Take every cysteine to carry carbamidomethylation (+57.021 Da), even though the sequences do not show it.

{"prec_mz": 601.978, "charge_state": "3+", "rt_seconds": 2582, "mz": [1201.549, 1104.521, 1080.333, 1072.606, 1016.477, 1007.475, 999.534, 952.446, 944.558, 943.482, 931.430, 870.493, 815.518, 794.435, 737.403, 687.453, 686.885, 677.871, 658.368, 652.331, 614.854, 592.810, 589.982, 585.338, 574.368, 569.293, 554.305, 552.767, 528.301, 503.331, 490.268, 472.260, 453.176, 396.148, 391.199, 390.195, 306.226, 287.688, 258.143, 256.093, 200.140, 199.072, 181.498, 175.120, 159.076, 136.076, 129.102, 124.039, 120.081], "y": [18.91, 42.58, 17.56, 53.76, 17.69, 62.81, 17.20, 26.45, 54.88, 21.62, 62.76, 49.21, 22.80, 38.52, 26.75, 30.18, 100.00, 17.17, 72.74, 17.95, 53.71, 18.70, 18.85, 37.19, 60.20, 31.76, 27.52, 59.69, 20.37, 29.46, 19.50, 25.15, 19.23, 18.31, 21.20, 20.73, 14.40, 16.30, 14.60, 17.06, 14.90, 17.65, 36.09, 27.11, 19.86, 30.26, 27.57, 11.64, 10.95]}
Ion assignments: 175.120 -> y1 +R | 503.331 -> y4 +SLK | 574.368 -> y5 +A | 287.688 -> y5++ | 687.453 -> y6 +L | 815.518 -> y7 +Q | 944.558 -> y8 +E | 1072.606 -> y9 +Q | 614.854 -> y11++ +GV | 658.368 -> y12++ +S | 686.885 -> y13++ +G | 737.403 -> y14++ +T | 794.435 -> y16++ +GG | 200.140 -> y3-NH3++ | 528.301 -> y9-NH3++ | 677.871 -> y13-H2O++ | 199.072 -> b2-H2O | 256.093 -> b3-H2O | 159.076 -> internal GT
Call: ESGGTGSGVQEQLASLKR
Confidence: very high, 99%
Mods: none
Chemical formula: C73H126N24O29
Calculated monoisotopic mass: 1802.9123 Da
Bond coverage: 12 of 17
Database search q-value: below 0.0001
From protein: Transcription factor s-ii (Tfiis), central domain-containing protein (TGME49_224660, S8GEU8)
Position in protein: 1068-1085
Organism: Toxoplasma gondii
Measured neutral mass: 1802.912 Da
Order taken from the database: E1-S2, G8-V9, S15-K17

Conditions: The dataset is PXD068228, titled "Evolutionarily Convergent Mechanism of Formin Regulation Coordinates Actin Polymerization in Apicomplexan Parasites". The sample derives from Toxoplasma gondii ME49. Recorded for this sample: strain: ME49; extract: in-gel tryptic digest. The sample was digested using trypsin. Run on Orbitrap Eclipse.